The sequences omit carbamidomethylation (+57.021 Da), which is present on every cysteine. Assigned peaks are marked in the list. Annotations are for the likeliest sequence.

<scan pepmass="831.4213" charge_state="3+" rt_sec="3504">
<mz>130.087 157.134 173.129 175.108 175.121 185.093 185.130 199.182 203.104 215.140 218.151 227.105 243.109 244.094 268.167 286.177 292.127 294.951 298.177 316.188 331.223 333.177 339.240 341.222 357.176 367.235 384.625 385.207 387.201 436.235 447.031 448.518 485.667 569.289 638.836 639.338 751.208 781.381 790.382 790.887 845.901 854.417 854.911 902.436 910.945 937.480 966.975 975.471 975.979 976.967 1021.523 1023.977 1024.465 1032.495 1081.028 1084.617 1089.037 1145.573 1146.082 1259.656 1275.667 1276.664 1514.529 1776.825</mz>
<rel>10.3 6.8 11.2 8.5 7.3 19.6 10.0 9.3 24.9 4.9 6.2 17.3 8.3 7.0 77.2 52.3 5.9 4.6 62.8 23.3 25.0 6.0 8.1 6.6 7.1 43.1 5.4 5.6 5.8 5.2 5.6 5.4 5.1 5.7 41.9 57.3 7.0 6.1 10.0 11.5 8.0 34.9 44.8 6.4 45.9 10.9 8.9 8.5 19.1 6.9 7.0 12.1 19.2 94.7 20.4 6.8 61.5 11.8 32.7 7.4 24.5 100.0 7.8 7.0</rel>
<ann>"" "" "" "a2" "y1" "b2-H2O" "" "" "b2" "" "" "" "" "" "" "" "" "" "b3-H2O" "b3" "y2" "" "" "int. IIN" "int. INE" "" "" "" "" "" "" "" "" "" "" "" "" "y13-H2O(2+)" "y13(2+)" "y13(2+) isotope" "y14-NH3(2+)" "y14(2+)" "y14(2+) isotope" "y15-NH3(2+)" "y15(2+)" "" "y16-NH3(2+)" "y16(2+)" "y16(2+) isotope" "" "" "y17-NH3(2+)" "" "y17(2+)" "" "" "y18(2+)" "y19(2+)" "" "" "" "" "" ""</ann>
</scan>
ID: TTIINEIQYTMVNHGMSIDRR
Reliability: highly likely, 90%
Theoretical neutral mass: 2491.2312 Da; Explained intensity: 45%; Backbone bonds with an ion: 9 of 20; Organism: Homo sapiens; Neutral mass: 2491.242 Da

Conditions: The sample was prepared from Homo sapiens. Protease for the digest: trypsin. The experiment used HCD for fragmentation.